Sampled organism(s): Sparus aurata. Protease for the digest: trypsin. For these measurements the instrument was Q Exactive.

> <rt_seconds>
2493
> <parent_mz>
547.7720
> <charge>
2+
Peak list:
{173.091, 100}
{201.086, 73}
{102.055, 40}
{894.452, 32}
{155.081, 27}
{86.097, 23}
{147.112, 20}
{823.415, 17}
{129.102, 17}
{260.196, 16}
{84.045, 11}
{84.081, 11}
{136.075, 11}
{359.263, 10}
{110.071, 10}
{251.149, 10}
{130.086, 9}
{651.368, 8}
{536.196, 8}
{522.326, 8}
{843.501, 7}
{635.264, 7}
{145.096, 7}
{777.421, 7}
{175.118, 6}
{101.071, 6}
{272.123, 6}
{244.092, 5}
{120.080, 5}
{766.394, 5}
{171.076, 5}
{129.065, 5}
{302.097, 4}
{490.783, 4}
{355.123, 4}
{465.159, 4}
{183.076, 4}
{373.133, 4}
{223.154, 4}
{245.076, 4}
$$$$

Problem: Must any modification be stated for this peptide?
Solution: Modifications to report: none.

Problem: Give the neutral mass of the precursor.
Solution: The expression (m/z − 1.00728) × 2 evaluates to 1093.529 Da.

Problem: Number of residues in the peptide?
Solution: 10 residues long.

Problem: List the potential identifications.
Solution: AEAGDEYVLK (almost certain, 99%)

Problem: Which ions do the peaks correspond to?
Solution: a2 at 173.091 | b2 at 201.086 | imm. E at 102.055 | y8 at 894.452 | imm. L/I at 86.097 | y1 at 147.112 | y7 at 823.415 | y1-H2O at 129.102 | y2 at 260.196 | imm. E-H2O at 84.045 | imm. K-NH3 at 84.081 | imm. Y at 136.075 | y3 at 359.263 | y1-NH3 at 130.086 | y5 at 651.368 | y4 at 522.326 | int AG-CO at 101.071 | b3 at 272.123 | int AGD at 244.092 | y6 at 766.394 | int AG at 129.065 | int GDE at 302.097 | int GDEY at 465.159 | b2-H2O at 183.076 | int EAGD at 373.133 | int DE at 245.076

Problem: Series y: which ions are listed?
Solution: y1, y2, y3, y4, y5, y6, y7 and y8.

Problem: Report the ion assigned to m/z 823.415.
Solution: Ion: y7. m/z: 823.415. Corresponds to the last 7 residues (GDEYVLK), charge 1+.

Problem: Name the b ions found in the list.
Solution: b2 and b3.

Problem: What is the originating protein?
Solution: Tubulin-specific chaperone A (TBCA, A0A671V0R4), residues 42 to 51.